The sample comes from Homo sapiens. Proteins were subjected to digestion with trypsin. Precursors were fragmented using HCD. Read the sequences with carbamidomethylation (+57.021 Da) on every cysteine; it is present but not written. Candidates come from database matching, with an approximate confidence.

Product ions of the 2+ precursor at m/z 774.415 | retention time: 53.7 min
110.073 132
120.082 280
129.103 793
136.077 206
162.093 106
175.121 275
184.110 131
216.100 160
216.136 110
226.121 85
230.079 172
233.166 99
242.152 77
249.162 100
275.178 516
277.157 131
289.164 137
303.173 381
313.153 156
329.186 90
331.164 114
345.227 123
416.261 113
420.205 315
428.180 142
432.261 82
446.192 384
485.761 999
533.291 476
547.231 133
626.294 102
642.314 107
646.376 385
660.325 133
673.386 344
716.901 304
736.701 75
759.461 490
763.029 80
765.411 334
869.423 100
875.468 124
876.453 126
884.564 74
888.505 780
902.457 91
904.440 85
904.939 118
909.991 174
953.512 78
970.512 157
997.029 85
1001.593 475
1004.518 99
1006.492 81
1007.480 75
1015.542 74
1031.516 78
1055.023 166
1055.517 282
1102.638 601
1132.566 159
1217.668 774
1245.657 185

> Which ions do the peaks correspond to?
y1+: 175.121
y2+: 289.164
y3+: 420.205
y4+: 533.291
y5+: 646.376
y6+: 759.461
y7+: 888.505
y8+: 1001.593
y9+: 1102.638
y10+: 1217.668
y11++: 673.386
y12++: 716.901
b3+: 331.164
b4+: 446.192
b6+: 660.325
b8+: 902.457
b9+: 1015.542
b3-H2O+: 313.153
b4-H2O+: 428.180
b6-H2O+: 642.314
precursor-H2O++: 765.411
internal SK: 216.136

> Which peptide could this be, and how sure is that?
DSKDTLELLLMNR
Estimated confidence: high

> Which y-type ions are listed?
y1, y2, y3, y4, y5, y6, y7, y8, y9, y10, y11 and y12.

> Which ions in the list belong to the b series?
b3, b4, b6, b8 and b9.

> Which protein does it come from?
Ankyrin repeat domain-containing protein 49 (ANKRD49, Q8WVL7), residues 186 to 198.